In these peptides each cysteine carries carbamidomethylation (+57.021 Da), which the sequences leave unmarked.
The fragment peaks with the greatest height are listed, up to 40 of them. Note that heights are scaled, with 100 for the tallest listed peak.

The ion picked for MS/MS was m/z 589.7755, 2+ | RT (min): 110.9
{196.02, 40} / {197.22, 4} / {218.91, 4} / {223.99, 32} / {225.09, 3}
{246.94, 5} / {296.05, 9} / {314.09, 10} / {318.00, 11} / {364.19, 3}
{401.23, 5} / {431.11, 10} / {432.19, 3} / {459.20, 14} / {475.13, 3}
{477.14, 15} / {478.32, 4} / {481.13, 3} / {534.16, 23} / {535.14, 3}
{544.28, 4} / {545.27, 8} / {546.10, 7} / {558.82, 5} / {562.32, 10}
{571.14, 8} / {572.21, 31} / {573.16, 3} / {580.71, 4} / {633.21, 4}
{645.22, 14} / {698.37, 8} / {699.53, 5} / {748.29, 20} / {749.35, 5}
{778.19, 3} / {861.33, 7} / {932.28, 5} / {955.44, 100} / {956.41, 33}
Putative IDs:
  DMALDVPMMR, 99%
Elemental formula: C48H83N13O15S3
Calculated mass: 1177.5294 Da
Intensity explained: 26%
Bonds covered: 5 of 9
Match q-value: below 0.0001
Source protein: ATP-dependent DNA helicase RecG (recG, Q8XD86)
Position in protein: 283-292
Species: Escherichia coli
Measured neutral mass: 1177.536 Da
Residues the ladder does not order: D1-M2, P7-R10
Fragment ions: 218.91 (a2), 246.94 (b2), 318.00 (b3), 431.11 (b4), 432.19 (b4 isotope), 534.16 (y4), 535.14 (y4 isotope), 546.10 (b5), 580.71 (p-H2O++), 633.21 (y5), 645.22 (b6), 748.29 (y6), 749.35 (y6 isotope), 861.33 (y7), 932.28 (y8)

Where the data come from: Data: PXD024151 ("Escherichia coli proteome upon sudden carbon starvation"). The material is from Escherichia coli. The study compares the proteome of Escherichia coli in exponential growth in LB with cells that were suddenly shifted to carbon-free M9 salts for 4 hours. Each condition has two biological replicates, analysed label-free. Conditions of this sample: material: cells. Protein digestion was performed with trypsin. Acquisition: CID on LTQ Orbitrap Elite. Fragment tolerance: 0.5 m/z.